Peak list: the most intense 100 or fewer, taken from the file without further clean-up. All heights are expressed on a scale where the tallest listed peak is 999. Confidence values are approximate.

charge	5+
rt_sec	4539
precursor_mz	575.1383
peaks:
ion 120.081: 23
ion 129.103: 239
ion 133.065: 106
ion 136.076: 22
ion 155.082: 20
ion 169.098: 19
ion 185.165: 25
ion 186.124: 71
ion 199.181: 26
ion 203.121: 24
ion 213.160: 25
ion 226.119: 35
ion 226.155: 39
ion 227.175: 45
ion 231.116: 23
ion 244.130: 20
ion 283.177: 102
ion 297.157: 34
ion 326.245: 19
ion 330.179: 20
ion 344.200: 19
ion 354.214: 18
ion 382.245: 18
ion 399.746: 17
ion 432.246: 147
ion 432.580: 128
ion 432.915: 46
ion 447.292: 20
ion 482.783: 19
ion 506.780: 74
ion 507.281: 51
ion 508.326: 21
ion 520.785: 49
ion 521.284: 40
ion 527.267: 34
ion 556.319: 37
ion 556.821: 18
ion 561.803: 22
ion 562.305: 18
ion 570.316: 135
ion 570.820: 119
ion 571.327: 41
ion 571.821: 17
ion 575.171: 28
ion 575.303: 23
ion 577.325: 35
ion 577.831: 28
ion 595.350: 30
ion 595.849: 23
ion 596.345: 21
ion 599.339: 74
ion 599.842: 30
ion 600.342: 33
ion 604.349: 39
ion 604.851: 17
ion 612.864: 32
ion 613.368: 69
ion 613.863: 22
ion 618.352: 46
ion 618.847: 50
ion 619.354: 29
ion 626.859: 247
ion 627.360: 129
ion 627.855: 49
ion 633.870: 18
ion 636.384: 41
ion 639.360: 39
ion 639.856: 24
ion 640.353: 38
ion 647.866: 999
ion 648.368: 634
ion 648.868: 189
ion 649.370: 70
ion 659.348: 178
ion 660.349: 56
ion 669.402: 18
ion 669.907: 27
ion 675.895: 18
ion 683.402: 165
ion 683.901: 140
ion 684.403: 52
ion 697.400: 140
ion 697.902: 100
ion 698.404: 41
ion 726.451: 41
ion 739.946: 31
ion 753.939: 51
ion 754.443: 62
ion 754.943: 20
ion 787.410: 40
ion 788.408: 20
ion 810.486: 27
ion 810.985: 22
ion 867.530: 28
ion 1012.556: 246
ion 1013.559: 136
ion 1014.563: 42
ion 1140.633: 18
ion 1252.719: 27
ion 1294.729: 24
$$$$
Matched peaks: 659.348 y_6+; 330.179 y_6++; 787.410 y_7+ +Q; 1012.556 y_9+ +PK; 506.780 y_9++; 599.339 y_11++ +GK; 1294.729 y_12+ +P; 647.866 y_12++; 432.246 y_12+++; 697.400 y_13++ +V; 753.939 y_14++ +I; 810.486 y_15++ +L; 244.130 b_2+ +DK; 613.368 b_5+ +LKQ; 520.785 b_9++; 570.316 b_10++ +V; 1252.719 b_11+ +L; 626.859 b_11++; 683.402 b_12++ +L; 739.946 b_13++ +I; 639.360 y_12-NH3++; 226.119 b_2-H2O+; 595.350 b_5-H2O+; 561.803 b_10-NH3++; 618.352 b_11-NH3++; 155.082 internal PG; 169.098 internal PA; 185.165 internal VL-CO; 186.124 internal GK; 199.181 internal LL-CO; 203.121 internal MV-CO; 213.160 internal VL; 226.155 internal KP; 227.175 internal LL; 231.116 internal MV; 283.177 internal PGK; 297.157 internal QPA; 326.245 internal VLL; 344.200 internal MVL; 354.214 internal KQP; 382.245 internal VPGK; 508.326 internal PGKPK; 527.267 internal PAQMV; 636.384 internal PGKPKQ; 640.353 internal PAQMVL; 432.580 y_12+++ isotope; 432.915 y_12+++ 2nd isotope; 507.281 y_9++ isotope; 521.284 b_9++ isotope; 562.305 b_10-NH3++ isotope; 570.820 b_10++ isotope; 571.327 b_10++ 2nd isotope; 599.842 y_11++ isotope; 600.342 y_11++ 2nd isotope; 627.360 b_11++ isotope; 639.856 y_12-NH3++ isotope; 648.368 y_12++ isotope; 648.868 y_12++ 2nd isotope; 649.370 y_12++ 3rd isotope; 660.349 y_6+ isotope; 683.901 b_12++ isotope; 684.403 b_12++ 2nd isotope; 697.902 y_13++ isotope; 698.404 y_13++ 2nd isotope; 754.443 y_14++ isotope; 754.943 y_14++ 2nd isotope; 788.408 y_7+ isotope; 810.985 y_15++ isotope; 1013.559 y_9+ isotope; 1014.563 y_9+ 2nd isotope
Candidate peptides:
* DKLKQPAQMVLLIVPGKPKQPQRATS | secure
PTMs: none
Molecular formula: C128H223N37O35S
Calculated monoisotopic mass: 2870.6528 Da
Error: +0.8 ppm
Intensity explained: 84%
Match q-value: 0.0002
Protein's organism: Trichoplusia ni
Neutral mass: 2870.655 Da
Order not fixed by the main ion series: D1-K2, L3-Q5, P6-M9, G16-K17, P18-K19, P21-S26

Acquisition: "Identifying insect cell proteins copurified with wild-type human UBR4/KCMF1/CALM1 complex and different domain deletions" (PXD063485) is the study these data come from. Sample origin: Trichoplusia ni. Digestion: Asp-N. The mass spectrometer used was Orbitrap Exploris 480, with HCD as the fragmentation method.